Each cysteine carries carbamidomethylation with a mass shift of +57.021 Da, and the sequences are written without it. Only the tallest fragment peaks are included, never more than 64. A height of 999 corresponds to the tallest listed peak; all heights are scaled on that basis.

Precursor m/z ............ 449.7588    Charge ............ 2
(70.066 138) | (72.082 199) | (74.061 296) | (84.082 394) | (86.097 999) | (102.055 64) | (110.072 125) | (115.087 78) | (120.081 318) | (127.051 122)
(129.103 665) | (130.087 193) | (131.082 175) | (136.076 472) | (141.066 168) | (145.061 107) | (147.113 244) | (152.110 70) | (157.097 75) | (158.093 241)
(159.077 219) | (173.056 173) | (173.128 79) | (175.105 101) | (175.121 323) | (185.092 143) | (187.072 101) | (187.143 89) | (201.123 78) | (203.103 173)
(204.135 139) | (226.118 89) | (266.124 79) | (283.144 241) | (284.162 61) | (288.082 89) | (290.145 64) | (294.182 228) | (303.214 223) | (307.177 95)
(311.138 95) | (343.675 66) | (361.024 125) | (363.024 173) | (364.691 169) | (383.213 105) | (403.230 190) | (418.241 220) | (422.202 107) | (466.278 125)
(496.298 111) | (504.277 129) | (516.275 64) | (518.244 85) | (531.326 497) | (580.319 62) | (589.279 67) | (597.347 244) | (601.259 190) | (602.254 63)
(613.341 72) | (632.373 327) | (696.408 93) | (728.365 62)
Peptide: TTVTIAHR [very high, 99%]
Modified residues: none | Molecular formula: C38H67N13O12 | Calculated monoisotopic mass: 897.5032 Da | Backbone bonds with an ion: 5 of 7 | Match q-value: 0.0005 | Neutral mass: 897.503 Da | Order taken from the database: A6-H7
Explained peaks: 72.082 -> Imm-V, 74.061 -> a1, 86.097 -> Imm-L/I, 110.072 -> Imm-H, 158.093 -> y1-NH3, 175.105 -> a2, 175.121 -> y1, 185.092 -> b2-H2O, 203.103 -> b2, 284.162 -> b3-H2O, 383.213 -> y3, 496.298 -> y4, 580.319 -> y5-NH3, 597.347 -> y5, 696.408 -> y6
Probable second peptide in the scan: ADKDGNLTLDRK, charge 3, m/z 449.24; its peaks: 147.113 -> y1, 187.072 -> b2, 303.214 -> y2, 418.241 -> y3, 531.326 -> y4, 601.259 -> b6, 632.373 -> y5

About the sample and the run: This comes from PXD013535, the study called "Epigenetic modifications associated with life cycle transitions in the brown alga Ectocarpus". In terms of species, the sample is from Ectocarpus siliculosus. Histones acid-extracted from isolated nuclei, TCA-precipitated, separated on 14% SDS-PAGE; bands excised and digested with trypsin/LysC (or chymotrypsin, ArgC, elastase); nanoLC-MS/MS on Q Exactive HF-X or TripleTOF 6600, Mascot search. Sample details: strain: Ec32; material: histones from isolated nuclei; extract: acid-extracted histones, SDS-PAGE gel band, protease digest. The proteins had been digested by trypsin. MS instrument: Q Exactive HF-X | fragmentation: HCD.